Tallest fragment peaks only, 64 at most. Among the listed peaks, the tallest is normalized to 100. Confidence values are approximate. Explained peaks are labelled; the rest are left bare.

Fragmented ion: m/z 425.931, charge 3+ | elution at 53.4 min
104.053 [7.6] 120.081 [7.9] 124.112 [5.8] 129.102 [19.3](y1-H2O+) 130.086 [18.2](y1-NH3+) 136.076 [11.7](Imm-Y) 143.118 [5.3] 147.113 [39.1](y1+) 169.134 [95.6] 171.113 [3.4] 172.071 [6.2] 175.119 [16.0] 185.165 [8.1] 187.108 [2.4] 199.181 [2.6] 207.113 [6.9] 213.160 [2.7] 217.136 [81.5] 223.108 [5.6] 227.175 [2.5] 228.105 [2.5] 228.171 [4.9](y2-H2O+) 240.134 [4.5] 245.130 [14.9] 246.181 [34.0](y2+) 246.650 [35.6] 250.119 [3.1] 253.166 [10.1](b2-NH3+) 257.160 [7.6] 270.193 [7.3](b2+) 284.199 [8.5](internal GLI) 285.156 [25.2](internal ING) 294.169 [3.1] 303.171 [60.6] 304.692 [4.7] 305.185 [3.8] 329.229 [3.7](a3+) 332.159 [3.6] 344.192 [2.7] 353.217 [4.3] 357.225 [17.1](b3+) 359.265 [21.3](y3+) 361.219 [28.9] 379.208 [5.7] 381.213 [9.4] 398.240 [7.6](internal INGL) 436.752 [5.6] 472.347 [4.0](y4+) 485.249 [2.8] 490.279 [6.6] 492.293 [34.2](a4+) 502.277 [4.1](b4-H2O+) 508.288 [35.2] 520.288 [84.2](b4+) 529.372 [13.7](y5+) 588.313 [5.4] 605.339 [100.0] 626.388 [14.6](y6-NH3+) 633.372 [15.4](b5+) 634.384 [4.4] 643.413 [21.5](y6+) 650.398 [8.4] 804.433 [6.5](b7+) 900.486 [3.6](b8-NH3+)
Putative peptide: LRSYINGLIVK
Match probability: 99%
Lower-ranked matches: none in contention
Elemental formula: C59H102N16O15; Intensity explained: 41%; Cleavages seen: 9 of 10; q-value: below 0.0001; Taxon: Myxococcus xanthus; Neutral mass: 1274.771 Da

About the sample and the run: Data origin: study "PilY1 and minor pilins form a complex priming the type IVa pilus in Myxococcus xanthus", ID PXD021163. The sample was taken from Myxococcus xanthus DK 1622. Conditions of this sample: strain: DK1622 derivative. Peptides were produced with trypsin as the protease. The mass spectrometer was Q Exactive.